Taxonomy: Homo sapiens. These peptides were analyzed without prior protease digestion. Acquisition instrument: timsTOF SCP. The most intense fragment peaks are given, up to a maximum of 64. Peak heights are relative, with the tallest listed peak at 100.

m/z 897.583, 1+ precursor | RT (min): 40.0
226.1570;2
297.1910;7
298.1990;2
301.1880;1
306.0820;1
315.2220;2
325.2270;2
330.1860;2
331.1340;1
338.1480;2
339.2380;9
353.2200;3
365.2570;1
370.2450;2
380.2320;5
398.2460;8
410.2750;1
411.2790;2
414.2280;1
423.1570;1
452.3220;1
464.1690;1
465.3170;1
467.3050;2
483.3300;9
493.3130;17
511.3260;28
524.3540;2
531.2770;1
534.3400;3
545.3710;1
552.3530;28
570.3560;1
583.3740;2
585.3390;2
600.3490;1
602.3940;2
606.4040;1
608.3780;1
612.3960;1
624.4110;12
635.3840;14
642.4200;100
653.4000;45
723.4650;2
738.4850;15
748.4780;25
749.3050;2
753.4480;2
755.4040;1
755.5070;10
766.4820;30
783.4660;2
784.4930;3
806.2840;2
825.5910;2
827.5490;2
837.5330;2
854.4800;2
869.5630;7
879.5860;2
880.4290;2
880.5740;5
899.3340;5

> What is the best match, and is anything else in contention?
AALPKATIL
Estimated probability: 0.99

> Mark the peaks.
- 226.1570: internal-PK
- 297.1910: internal-PKA
- 298.1990: internal-PKA M+1
- 301.1880: internal-KAT
- 325.2270: a4+
- 339.2380: internal-LPK
- 353.2200: b4+
- 398.2460: internal-PKAT
- 410.2750: internal-ALPK
- 511.3260: internal-PKATI
- 524.3540: a6+
- 534.3400: b6-H2O+
- 545.3710: y5+
- 552.3530: b6+
- 624.4110: y6-H2O+
- 635.3840: b7-H2O+
- 642.4200: y6+
- 653.4000: b7+
- 738.4850: y7-NH3+
- 748.4780: b8-H2O+
- 755.5070: y7+
- 766.4820: b8+

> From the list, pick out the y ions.
y5, y6 and y7.

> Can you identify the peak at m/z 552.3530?
Ion b6+ is the peak at m/z 552.3530: the first 6 residues (AALPKA), charge 1+.

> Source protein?
Leucine-rich repeat-containing protein 59 (LRRC59, Q96AG4), residues 36 to 44.